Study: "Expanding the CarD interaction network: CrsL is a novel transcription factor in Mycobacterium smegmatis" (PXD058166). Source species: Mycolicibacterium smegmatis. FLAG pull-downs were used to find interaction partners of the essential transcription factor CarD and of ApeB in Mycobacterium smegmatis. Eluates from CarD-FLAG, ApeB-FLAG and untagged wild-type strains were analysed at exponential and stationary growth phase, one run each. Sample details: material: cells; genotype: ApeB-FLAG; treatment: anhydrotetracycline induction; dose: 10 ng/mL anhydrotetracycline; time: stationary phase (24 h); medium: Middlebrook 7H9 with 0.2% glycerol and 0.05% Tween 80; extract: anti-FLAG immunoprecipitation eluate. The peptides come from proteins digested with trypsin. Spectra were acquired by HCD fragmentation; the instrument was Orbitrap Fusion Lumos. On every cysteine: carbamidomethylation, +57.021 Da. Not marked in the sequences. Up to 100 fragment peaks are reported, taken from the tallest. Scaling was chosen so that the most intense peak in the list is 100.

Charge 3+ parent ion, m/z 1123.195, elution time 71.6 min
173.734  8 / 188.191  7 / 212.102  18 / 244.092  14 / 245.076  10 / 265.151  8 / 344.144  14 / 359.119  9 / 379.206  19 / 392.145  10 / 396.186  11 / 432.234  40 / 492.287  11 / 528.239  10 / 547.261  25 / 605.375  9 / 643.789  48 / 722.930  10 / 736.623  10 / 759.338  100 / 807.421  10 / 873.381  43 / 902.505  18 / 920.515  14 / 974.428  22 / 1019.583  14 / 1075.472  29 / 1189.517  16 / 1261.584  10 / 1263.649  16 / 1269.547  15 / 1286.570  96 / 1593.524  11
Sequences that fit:
1. IQHLLDSIVDEFAENEDLPNTTNPDDWAR (confidence 99%)
Chemical formula: C146H219N39O53
Calculated monoisotopic mass: 3366.5640 Da
Intensity explained: 88%
Bond coverage: 14 of 28
Source protein: Proteasome-associated ATPase (mpa, A0QZ54)
Organism: Mycolicibacterium smegmatis
Order not fixed by the main ion series: I1-H3, D6-I8, D10-E11, F12-L18, P24-D25, W27-R29
What each peak is: 432.234 is y3, 547.261 is y4, 759.338 is y6, 873.381 is y7, 974.428 is y8, 1075.472 is y9, 1189.517 is y10, 1286.570 is y11, 643.789 is y11²⁺, 379.206 is b3, 492.287 is b4, 605.375 is b5, 920.515 is b8, 1019.583 is b9, 1263.649 is b11, 1269.547 is y11-NH3, 902.505 is b8-H2O, 212.102 is PN internal, 244.092 is EN internal, 245.076 is DE internal, 344.144 is VDE internal, 359.119 is NED internal, 392.145 is DEF internal, 528.239 is PNTTN internal